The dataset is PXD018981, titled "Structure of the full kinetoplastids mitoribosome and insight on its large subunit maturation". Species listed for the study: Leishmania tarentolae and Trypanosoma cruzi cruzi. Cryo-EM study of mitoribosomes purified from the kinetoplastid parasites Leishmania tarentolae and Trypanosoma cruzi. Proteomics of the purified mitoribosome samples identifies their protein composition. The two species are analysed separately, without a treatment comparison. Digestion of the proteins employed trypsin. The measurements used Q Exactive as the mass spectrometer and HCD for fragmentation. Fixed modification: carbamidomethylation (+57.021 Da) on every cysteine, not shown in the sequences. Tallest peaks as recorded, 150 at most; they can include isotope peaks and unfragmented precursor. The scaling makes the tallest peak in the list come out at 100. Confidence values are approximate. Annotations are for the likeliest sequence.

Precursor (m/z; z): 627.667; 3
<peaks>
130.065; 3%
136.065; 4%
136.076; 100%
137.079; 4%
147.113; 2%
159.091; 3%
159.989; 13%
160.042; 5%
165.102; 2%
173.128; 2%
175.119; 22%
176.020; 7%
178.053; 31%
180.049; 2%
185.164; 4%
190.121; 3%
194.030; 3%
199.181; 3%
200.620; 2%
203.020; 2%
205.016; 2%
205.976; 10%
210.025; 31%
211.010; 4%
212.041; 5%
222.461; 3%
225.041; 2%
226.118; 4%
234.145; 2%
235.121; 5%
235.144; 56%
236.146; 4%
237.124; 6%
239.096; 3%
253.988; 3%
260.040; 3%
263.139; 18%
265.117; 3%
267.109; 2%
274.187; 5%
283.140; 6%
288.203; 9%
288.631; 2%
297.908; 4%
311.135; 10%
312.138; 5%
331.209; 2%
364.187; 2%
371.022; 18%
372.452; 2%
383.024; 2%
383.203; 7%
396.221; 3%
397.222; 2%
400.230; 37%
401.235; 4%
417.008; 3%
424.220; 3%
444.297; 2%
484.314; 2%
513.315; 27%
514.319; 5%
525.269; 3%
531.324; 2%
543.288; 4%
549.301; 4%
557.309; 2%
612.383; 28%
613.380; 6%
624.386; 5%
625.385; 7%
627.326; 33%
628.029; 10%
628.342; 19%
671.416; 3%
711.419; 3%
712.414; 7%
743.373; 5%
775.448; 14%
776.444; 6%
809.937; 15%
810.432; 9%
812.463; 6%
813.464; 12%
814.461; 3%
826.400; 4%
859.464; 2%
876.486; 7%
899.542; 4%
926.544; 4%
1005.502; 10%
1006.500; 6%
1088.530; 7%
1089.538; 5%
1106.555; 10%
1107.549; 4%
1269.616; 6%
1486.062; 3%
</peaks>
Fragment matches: [(175.119, "y(1)"), (400.230, "y(3)"), (200.620, "y(3)²⁺"), (513.315, "y(4)"), (612.383, "y(5)"), (775.448, "y(6)"), (876.486, "y(7)"), (809.937, "y(14)²⁺"), (859.464, "y(15)²⁺"), (263.139, "b(2)"), (1005.502, "b(9)"), (1106.555, "b(10)"), (1269.616, "b(11)"), (383.203, "y(3)-NH3"), (1088.530, "b(10)-H2O"), (235.144, "a(2)"), (226.118, "internal PQ"), (237.124, "internal TY-CO"), (265.117, "internal TY"), (364.187, "internal TYV"), (136.076, "immonium Y"), (137.079, "immonium Y isotope"), (236.146, "a(2) isotope"), (401.235, "y(3) isotope"), (514.319, "y(4) isotope"), (810.432, "y(14)²⁺ isotope"), (1006.500, "b(9) isotope"), (1089.538, "b(10)-H2O isotope"), (1107.549, "b(10) isotope")]
Match: YVLGRTDAETYVLPQR
Assignment confidence: 0.99
Chemical formula: C84H133N23O26; Backbone bonds with an ion: 8 of 15; Protein's organism: Leishmania tarentolae; Neutral mass: 1879.979 Da; Residues whose order the peaks leave open: L3-E9, P14-Q15